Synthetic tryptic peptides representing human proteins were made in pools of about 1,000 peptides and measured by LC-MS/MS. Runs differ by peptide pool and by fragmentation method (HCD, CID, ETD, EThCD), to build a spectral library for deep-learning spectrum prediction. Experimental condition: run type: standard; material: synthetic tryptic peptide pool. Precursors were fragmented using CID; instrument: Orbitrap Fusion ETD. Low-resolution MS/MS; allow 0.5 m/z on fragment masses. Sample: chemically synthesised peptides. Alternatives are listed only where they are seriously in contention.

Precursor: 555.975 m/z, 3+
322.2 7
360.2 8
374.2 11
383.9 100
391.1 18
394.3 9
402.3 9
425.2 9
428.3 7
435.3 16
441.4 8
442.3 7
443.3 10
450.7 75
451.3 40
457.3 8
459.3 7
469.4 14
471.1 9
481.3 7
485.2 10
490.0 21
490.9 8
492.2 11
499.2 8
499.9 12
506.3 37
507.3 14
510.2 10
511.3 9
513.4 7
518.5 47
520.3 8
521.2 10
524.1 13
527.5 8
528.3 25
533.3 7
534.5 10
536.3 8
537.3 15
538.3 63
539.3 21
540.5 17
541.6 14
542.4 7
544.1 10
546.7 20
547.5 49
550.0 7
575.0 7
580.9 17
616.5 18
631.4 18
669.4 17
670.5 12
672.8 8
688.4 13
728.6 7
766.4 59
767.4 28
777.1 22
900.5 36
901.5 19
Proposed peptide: LPGHLLGPDPYALFR
Estimated probability: 99%
Runners-up: none found
Molecular formula: C80H120N20O19
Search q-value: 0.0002
Precursor neutral mass: 1664.903 Da
Specificity: one end was not made by the enzyme
Order not shown by the fragments: G3-L5, L6-G7, F14-R15
Ion assignments:
- 322.2: y2
- 435.3: y3
- 506.3: y4
- 669.4: y5
- 766.4: y6
- 383.9: y6++
- 441.4: y7++
- 490.0: y8++
- 575.0: y10++
- 728.6: y13++
- 777.1: y14++
- 688.4: b7
- 900.5: b9
- 450.7: b9++
- 499.2: b10++
- 580.9: b11++
- 616.5: b12++
- 672.8: b13++
- 518.5: y9++ or y14+++
- 631.4: b6 or y11++
- 507.3: y4 isotope
- 767.4: y6 isotope
- 901.5: b9 isotope